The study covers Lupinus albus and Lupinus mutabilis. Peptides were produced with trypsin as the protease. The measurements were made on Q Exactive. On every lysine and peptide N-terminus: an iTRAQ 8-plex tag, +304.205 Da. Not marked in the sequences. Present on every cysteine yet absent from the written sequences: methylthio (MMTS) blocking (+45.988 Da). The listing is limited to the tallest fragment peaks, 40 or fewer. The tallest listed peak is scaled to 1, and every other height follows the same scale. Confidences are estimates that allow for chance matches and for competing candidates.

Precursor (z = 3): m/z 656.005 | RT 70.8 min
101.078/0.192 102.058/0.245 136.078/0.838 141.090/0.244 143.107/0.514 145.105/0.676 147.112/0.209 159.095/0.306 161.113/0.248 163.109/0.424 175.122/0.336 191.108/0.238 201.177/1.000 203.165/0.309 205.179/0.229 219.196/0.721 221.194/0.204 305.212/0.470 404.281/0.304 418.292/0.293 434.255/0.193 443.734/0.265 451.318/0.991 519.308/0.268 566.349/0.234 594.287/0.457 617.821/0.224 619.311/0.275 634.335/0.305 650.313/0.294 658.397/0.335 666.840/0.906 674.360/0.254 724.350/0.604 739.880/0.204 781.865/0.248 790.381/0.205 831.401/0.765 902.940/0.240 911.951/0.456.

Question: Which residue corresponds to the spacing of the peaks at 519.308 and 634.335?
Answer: Spacing 115.027 -> aspartate (D), residue mass 115.027.

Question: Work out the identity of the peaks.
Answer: 175.122 y1, 666.840 y11²⁺, 724.350 y12²⁺, 781.865 y13²⁺, 404.281 b1, 519.308 b2, 634.335 b3, 617.821 b8²⁺, 674.360 b9²⁺, 739.880 b10²⁺, 305.212 whole tag

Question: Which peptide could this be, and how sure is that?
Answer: VDDSLRDEIMANQR - 0.99

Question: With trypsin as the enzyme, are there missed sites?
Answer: 1, C-terminal to R6.